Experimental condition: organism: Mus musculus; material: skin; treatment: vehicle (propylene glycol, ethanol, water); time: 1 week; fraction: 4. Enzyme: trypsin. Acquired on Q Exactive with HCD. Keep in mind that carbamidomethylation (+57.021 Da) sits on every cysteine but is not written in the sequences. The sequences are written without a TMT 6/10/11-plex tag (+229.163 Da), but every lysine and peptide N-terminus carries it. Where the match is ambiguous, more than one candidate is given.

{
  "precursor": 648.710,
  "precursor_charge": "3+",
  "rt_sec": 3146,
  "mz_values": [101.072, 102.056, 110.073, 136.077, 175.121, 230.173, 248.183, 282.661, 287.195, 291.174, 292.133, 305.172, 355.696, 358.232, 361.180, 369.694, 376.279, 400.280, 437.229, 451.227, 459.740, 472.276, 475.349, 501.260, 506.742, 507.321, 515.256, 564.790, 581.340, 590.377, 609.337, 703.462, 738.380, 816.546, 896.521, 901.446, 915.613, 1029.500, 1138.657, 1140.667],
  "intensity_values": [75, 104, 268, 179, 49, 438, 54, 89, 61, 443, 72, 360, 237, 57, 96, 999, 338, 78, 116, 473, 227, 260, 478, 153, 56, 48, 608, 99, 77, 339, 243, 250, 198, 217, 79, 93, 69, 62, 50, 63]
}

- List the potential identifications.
    QNHEYQVLLDVK (0.99)

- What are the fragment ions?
  369.69,b4^2+
515.26,b6^2+
475.35,y2
451.23,b5^2+
230.17,cleaved tag
305.17,b3^2+
590.38,y3
376.28,y1
110.07,imm. H
472.28,b2
703.46,y4
609.34,b3
816.55,y5
738.38,b4
136.08,imm. Y
102.06,imm. E
564.79,b7^2+
361.18,b4-17^2+
901.45,b5
581.34,a3
101.07,imm. Q
292.13,int(YQ)
915.61,y6
1029.50,b6
358.23,b1
506.74,b6-17^2+

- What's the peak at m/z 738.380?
  The peak at m/z 738.380 is the ion b4, which here means the first 4 residues (QNHE), charge 1+.

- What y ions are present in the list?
  y1, y2, y3, y4, y5 and y6.

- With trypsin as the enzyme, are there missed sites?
  No.

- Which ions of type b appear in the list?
  b1, b2, b3, b4, b5, b6 and b7.